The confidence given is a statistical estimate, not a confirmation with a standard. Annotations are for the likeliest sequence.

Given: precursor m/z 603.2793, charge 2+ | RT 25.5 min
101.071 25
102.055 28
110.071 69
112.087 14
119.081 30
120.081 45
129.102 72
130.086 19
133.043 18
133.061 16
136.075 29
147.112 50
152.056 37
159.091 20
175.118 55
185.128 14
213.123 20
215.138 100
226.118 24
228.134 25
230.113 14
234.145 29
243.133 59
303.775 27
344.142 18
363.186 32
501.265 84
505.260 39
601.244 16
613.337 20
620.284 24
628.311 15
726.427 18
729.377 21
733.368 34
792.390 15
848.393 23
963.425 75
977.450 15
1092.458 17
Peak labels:
* 147.112 = y1
* 234.145 = y2
* 363.186 = y3
* 505.260 = y5
* 620.284 = y6
* 733.368 = y7
* 848.393 = y8
* 963.425 = y9
* 1092.458 = y10
* 243.133 = b2
* 129.102 = y1-H2O
* 130.086 = y1-NH3
* 215.138 = a2
* 344.142 = int. DDL
* 102.055 = imm E
Ranked matches: {"LEDDLDAAESK": "99%"}
Molecular formula: C49H80N12O23
Precursor mass error: -1.6 ppm
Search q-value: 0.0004
Protein: Tropomyosin-like (LOC116303629, A0A6P8IPS3)
Location: 53-63
Neutral mass: 1204.544 Da
Peptide ends: one end was not made by the enzyme

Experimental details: Source species: Actinia fragacea. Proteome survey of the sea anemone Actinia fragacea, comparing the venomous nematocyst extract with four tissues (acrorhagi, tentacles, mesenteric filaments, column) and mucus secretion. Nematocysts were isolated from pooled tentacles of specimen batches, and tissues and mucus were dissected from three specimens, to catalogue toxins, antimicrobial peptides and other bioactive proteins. Recorded for this sample: extract: SDT buffer protein extract, trypsin digest. The protease here was trypsin. For these measurements the instrument was Q Exactive HF and fragmentation was done by HCD.